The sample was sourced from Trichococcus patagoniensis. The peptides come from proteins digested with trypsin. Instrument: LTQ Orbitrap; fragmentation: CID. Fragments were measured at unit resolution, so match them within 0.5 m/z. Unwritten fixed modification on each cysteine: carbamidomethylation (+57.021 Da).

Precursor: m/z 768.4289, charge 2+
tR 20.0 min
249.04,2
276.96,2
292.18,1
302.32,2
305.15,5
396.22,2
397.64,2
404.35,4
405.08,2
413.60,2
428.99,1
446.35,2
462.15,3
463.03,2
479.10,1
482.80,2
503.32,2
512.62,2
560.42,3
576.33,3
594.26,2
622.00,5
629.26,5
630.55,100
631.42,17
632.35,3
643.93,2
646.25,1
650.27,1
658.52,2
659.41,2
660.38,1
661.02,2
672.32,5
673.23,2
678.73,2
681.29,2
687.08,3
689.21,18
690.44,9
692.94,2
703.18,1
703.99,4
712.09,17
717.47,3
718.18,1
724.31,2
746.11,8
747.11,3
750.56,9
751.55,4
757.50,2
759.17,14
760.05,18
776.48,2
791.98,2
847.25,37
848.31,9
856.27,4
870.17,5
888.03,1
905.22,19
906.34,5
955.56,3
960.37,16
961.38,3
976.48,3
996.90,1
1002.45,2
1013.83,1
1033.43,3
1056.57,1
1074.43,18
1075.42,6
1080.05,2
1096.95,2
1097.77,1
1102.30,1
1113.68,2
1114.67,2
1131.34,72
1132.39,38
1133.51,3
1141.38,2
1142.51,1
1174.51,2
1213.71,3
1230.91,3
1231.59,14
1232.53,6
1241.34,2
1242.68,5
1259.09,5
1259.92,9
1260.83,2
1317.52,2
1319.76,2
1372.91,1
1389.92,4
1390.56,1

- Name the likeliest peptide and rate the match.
  1) LYKGNITDAGVVSAK - 99%

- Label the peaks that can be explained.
  - 249.04: a2
- 305.15: y3
- 462.15: b4
- 503.32: y5
- 576.33: b5
- 630.55: y13++
- 672.32: b6-NH3
- 673.23: b6-NH3 iso1
- 689.21: b6
- 712.09: y14++
- 746.11: y8
- 747.11: y8 iso1
- 759.17: p-H2O++
- 847.25: y9
- 848.31: y9 iso1
- 905.22: b8
- 906.34: b8 iso1
- 960.37: y10
- 961.38: y10 iso1
- 976.48: b9
- 1033.43: b10
- 1074.43: y11
- 1075.42: y11 iso1
- 1131.34: y12
- 1231.59: b12
- 1232.53: b12 iso1

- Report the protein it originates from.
  Argininosuccinate synthase (argG, A0A2T5IMJ8), residues 350 to 364.

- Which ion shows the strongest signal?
  The peak at m/z 630.55 belongs to y13++, i.e. the last 13 residues (KGNITDAGVVSAK), charge 2+.

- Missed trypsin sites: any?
  1 left uncut: after K3.